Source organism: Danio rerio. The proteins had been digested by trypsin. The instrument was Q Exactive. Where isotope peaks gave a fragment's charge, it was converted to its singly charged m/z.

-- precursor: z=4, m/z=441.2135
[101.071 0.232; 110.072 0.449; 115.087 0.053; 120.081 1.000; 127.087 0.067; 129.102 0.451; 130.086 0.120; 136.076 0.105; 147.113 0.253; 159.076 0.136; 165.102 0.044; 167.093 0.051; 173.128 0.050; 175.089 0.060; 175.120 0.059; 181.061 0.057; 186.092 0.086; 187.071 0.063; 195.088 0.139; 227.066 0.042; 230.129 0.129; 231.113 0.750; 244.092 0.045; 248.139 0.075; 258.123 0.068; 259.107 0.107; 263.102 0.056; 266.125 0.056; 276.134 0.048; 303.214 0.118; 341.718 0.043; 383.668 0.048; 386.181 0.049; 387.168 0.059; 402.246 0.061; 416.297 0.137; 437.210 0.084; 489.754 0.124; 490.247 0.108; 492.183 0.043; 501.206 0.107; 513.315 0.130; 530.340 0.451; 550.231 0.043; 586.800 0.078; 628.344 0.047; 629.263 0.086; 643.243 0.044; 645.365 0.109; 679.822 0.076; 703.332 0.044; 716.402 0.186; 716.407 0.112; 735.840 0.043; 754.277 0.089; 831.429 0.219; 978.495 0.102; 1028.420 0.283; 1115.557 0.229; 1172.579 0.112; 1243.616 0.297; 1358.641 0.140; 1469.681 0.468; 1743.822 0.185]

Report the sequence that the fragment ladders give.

Precursor (4+) at m/z 441.2135: neutral mass 1760.825 Da.

The y ladder begins at 19.018 (water plus a proton) and is read from the C-terminus:
y1 147.113: +128.095 = K
y2 303.214: +156.101 = R
y3 416.297: +113.083 = L/I
y4 530.340: +114.043 = N
y5 645.365: +115.025 = D
y6 716.407: +71.042 = A
y7 831.429: +115.022 = D
y8 978.495: +147.066 = F
y9 1115.557: +137.062 = H
y10 1172.579: +57.022 = G
y11 1243.616: +71.037 = A
y12 1358.641: +115.025 = D
MH+ exceeds the last y ion by 403.19, corresponding to a gap, not read here

That gives <403.19>DAGHFDADNLRK; these steps do not settle the rest. L = Leu or Ile.

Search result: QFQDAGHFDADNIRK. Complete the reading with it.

403.19 = QFQ (calculated 403.186)
Total: 1760.823 Da calculated, 1760.825 Da from the precursor.

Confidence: 0.99
Assigned peaks: 101.071 a1; 110.072 immonium H; 120.081 immonium F; 129.102 y1-18; 130.086 y1-17; 147.113 y1; 159.076 int DA-28; 167.093 int GH-28; 187.071 int DA; 195.088 int GH; 244.092 int QD; 248.139 a2; 258.123 b2-18; 259.107 b2-17; 263.102 int FD; 266.125 int AGH; 276.134 b2; 303.214 y2; 383.668 b7-18^2; 386.181 b3-18; 387.168 b3-17; 416.297 y3; 489.754 y8^2; 501.206 b4-18; 513.315 y4-17; 530.340 y4; 550.231 b10-18^2; 586.800 y10^2; 628.344 y5-17; 629.263 b6-18; 645.365 y5; 679.822 y12^2; 716.407 y6; 831.429 y7; 978.495 y8; 1028.420 b9-18; 1115.557 y9; 1172.579 y10; 1243.616 y11; 1358.641 y12; 1469.681 y13-17